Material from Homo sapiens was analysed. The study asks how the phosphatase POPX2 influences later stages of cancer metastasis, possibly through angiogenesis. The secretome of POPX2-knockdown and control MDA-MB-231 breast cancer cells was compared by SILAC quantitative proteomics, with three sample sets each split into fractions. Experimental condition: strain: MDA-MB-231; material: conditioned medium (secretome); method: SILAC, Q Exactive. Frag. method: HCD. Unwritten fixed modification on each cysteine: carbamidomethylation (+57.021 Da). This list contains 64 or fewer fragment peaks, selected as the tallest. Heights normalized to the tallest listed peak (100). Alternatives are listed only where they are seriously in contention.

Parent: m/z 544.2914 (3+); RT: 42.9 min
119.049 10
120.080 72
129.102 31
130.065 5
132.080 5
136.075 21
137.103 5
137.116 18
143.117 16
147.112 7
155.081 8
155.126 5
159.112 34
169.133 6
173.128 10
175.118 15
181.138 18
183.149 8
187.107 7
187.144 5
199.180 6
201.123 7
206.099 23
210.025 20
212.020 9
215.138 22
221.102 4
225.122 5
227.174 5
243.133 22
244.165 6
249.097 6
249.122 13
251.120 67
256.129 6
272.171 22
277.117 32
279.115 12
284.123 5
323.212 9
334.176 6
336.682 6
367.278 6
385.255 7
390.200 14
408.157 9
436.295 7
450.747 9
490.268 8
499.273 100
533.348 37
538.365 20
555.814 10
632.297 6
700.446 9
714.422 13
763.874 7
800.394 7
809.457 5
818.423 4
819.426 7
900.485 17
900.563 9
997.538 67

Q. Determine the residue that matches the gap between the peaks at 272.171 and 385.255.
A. Subtraction gives 113.084, which matches the residue mass of leucine or isoleucine (L/I) (113.084).

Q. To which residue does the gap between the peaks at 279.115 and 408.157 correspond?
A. With a residue mass of 129.043, glutamate (E) matches the gap of 129.042.

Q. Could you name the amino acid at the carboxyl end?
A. Residue: arginine (R).

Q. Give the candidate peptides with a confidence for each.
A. MFELLPGESNKIPR, firm, 99%

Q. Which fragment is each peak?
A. immonium F = 120.080, PG internal = 155.081, y1 = 175.118, LL-CO internal = 199.180, EL-CO internal = 215.138, EL-H2O internal = 225.122, LL internal = 227.174, EL internal = 243.133, FE-CO internal = 249.122, a2 = 251.120, y2 = 272.171, FE internal = 277.117, b2 = 279.115, PGE internal = 284.123, y3 = 385.255, FEL internal = 390.200, b3 = 408.157, y8^2+ = 450.747, y9-H2O^2+ = 490.268, y9^2+ = 499.273, y10^2+ = 555.814, y6 = 714.422, y8 = 900.485, y9 = 997.538

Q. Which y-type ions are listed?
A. y1, y2, y3, y6, y8, y9 and y10.